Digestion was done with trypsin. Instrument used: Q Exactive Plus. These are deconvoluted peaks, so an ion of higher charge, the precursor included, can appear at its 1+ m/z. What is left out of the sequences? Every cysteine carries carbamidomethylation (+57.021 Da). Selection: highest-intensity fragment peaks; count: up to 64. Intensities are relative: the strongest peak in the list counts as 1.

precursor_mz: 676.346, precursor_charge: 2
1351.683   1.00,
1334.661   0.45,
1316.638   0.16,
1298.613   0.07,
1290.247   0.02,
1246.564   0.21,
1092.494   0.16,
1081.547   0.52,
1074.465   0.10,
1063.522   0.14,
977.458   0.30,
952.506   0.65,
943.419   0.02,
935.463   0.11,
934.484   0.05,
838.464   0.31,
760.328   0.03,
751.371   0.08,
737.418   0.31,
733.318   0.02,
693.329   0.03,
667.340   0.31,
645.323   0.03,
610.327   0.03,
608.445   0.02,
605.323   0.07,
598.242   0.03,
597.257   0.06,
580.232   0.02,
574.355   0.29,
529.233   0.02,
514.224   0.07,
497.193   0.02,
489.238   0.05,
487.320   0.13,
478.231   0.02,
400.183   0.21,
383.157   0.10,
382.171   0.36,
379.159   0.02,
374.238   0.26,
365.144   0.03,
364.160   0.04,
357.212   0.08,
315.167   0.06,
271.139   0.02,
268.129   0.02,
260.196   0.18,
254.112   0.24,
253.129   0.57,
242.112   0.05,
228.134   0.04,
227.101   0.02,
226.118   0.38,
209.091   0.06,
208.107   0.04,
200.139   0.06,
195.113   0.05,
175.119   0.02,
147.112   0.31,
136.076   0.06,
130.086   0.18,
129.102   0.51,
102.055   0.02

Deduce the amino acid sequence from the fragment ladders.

The precursor ion (m/z 676.346, charge 2+) has a neutral mass of 1350.677 Da.

y ions read from the C-terminal end; the starting point is water plus a proton (19.018):
y1 147.112: +128.094 = K
y2 260.196: +113.084 = L/I
y3 374.238: +114.042 = N
y4 487.320: +113.082 = L/I
y5 574.355: +87.035 = S
y6 737.418: +163.063 = Y
y7 838.464: +101.046 = T
y8 952.506: +114.042 = N
y9 1081.547: +129.041 = E
Taking the last y ion from MH+ leaves 270.14 = a mass that would fit N + R

b ladder as read from the N-terminus, with a proton (1.007) as the base:
b2 271.139: +270.132 = a mass that would fit N + R
b3 400.183: +129.044 = E
b4 514.224: +114.041 = N
b(n) 1092.494: +578.270 = an unread stretch
What is left from the last b ion to MH+ less water: 241.18 = a mass that would fit K + L/I

The steps fix {270.132}ENTYSLNLK, where a mass stands for residues that they leave open. Leu and Ile weigh the same, so both are written L.

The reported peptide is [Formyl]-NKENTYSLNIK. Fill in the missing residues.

[Formyl]-NK weighs 270.133, for the gap of 270.132.
Total: 1350.678 Da calculated, 1350.677 Da from the precursor.

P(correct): 0.90
Annotation: 147.11 = y1; 260.20 = y2; 374.24 = y3; 487.32 = y4; 574.36 = y5; 737.42 = y6; 838.46 = y7; 952.51 = y8; 1081.55 = y9; 605.32 = y10++; 271.14 = b2; 400.18 = b3; 514.22 = b4; 1092.49 = b9; 129.10 = y1-H2O; 130.09 = y1-NH3; 357.21 = y3-NH3; 253.13 = b2-H2O; 254.11 = b2-NH3; 382.17 = b3-H2O; 383.16 = b3-NH3; 497.19 = b4-NH3; 597.26 = b5-H2O; 598.24 = b5-NH3; 760.33 = b6-H2O; 667.34 = p-H2O++; 1351.68 = p; 200.14 = int(LN-CO); 228.13 = int(LN); 315.17 = int(SLN); 379.16 = int(NTY); 478.23 = int(YSLN); 102.06 = immonium E; 136.08 = immonium Y